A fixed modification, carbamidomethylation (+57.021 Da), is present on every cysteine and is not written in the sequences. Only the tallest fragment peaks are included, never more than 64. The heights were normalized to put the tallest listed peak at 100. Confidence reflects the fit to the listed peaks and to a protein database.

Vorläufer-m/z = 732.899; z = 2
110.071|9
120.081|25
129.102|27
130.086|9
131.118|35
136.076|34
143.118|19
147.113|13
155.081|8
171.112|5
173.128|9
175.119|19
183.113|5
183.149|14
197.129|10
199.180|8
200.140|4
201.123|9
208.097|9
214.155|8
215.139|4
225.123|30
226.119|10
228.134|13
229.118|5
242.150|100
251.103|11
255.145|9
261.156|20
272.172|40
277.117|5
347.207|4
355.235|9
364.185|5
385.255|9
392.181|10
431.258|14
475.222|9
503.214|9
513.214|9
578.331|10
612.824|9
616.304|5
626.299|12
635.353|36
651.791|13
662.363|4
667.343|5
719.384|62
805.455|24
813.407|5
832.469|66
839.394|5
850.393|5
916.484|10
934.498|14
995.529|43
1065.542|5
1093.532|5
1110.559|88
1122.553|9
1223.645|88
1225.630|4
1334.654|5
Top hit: LQLN[Deamidated]YLGNYIPR (near certain, 99%)
Modified residues: deamidation on N4
Chemical formula: C68H105N17O19
Share of listed intensity explained: 59%
Protein's organism: Homo sapiens
Observed mass: 1463.783 Da
Interpreted peaks:
| m/z | ion |
|---|---|
| 175.12 | y1 |
| 272.17 | y2 |
| 385.26 | y3 |
| 662.36 | y5 |
| 719.38 | y6 |
| 832.47 | y7 |
| 995.53 | y8 |
| 1110.56 | y9 |
| 1223.65 | y10 |
| 242.15 | b2 |
| 355.24 | b3 |
| 255.15 | y2-NH3 |
| 1093.53 | y9-NH3 |
| 225.12 | b2-NH3 |
| 616.30 | b5-NH3 |
| 214.16 | a2 |
| 143.12 | LG-CO internal |
| 171.11 | LG internal |
| 201.12 | LN[Deamidated]-CO internal |
| 229.12 | LN[Deamidated] internal |
| 392.18 | LN[Deamidated]Y internal |
| 136.08 | immonium Y |

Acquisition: Species sampled: Homo sapiens. The proteins were cleaved with trypsin. The spectra were recorded with HCD fragmentation.